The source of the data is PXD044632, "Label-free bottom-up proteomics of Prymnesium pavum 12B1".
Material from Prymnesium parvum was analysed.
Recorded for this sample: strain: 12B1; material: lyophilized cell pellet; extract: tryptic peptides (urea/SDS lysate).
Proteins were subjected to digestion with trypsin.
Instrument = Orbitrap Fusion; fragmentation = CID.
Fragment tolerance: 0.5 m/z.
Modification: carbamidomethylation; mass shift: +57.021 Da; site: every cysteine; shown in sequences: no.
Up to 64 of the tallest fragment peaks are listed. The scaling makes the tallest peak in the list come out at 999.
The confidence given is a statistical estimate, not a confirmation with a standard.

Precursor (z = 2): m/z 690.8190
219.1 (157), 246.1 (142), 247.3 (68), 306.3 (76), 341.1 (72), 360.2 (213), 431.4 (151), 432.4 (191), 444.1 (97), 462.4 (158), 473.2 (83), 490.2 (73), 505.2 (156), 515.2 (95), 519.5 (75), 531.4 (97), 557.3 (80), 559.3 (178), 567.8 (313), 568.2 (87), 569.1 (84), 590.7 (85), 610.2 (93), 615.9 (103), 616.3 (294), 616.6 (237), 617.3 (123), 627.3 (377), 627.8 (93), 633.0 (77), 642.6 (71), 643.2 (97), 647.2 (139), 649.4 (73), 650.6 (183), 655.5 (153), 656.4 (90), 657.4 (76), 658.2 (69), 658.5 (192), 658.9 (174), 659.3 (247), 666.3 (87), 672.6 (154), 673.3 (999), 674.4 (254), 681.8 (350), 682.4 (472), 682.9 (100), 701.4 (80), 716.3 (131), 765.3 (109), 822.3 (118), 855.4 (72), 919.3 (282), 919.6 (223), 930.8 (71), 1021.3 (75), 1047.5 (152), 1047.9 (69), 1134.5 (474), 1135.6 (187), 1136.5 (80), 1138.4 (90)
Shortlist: {"M[Oxidation]VSQGM[Oxidation]VGQANAR": 0.99}
PTMs: oxidation on M1 and oxidation on M6; Elemental formula: C53H93N19O20S2; Precursor error: -3.7 ppm; Matched intensity: 32%; Protein: RuvB-like helicase (AB1Y20_021979, A0AB34JHG6)
Interpreted peaks:
m/z 219.1: a2
m/z 246.1: y2
m/z 306.3: a3
m/z 360.2: y3
m/z 444.1: b4-H2O
m/z 462.4: b4
m/z 559.3: y5
m/z 567.8: y11++
m/z 616.3: y6
m/z 649.4: b6-NH3
m/z 666.3: b6
m/z 681.8: prec-H2O++
m/z 765.3: b7
m/z 822.3: b8
m/z 919.3: y9
m/z 1021.3: b10
m/z 1047.5: y10
m/z 1134.5: y11